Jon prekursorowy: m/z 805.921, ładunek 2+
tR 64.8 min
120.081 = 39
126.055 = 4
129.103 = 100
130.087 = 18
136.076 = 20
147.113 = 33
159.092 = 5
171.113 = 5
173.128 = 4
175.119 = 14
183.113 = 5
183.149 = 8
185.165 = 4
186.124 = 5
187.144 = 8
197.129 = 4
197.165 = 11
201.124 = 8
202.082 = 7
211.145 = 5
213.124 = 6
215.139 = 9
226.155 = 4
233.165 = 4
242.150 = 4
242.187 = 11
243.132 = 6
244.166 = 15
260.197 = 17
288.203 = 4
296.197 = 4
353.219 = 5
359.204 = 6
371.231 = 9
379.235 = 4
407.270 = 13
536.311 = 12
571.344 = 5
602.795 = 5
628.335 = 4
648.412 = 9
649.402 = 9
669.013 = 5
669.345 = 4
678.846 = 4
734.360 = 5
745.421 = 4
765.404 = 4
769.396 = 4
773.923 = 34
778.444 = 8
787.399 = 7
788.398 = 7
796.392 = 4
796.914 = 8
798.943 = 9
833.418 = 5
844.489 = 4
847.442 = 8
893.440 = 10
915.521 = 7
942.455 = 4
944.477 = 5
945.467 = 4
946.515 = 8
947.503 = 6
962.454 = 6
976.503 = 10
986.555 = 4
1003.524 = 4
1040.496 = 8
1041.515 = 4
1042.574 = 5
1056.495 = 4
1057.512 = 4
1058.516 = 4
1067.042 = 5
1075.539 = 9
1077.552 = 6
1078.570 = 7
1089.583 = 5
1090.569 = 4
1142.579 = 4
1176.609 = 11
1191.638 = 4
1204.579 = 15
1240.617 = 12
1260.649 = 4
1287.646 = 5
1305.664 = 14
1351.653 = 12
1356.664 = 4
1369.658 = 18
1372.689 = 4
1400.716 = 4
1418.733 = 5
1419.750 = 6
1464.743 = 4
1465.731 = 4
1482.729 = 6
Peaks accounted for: 120.08 (imm F), 129.10 (y1-H2O), 130.09 (y1-NH3), 147.11 (y1), 242.19 (b2), 260.20 (y2), 353.22 (b3-H2O), 371.23 (b3), 407.27 (y3), 536.31 (y4), 571.34 (b5), 602.80 (b10++), 649.40 (y5), 773.92 (precursor-CH4SO++), 778.44 (y6), 796.91 (precursor-H2O++), 833.42 (b7), 962.45 (b8), 976.50 (y8-CH4SO), 1040.50 (y8), 1057.51 (b9-H2O), 1058.52 (b9-NH3), 1075.54 (b9), 1089.58 (y9-CH4SO), 1204.58 (b10), 1240.62 (y10), 1287.65 (b11-CH4SO), 1305.66 (y11-CH4SO), 1351.65 (b11), 1369.66 (y11), 1464.74 (b12), 1465.73 (y12-NH3), 1482.73 (y12)
Match: KIESLM[Oxidation]DEIEFLK
Probability correct: 99%
Could also be: none close
Modifications: oxidation on M6; Chemical formula: C72H119N15O24S; Monoisotopic mass: 1609.8273 Da; Matched intensity: 54%; Bonds covered: 10 of 12

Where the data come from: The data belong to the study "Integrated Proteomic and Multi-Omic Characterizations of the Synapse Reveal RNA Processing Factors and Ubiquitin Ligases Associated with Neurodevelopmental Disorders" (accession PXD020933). Species in the dataset: Homo sapiens and Mus musculus. Experimental condition: strain: hiPSC-derived induced neurons; material: induced neurons; time: 3 weeks; extract: postsynaptic density fraction. enzyme=trypsin. Precursors were fragmented using HCD; instrument: Q Exactive.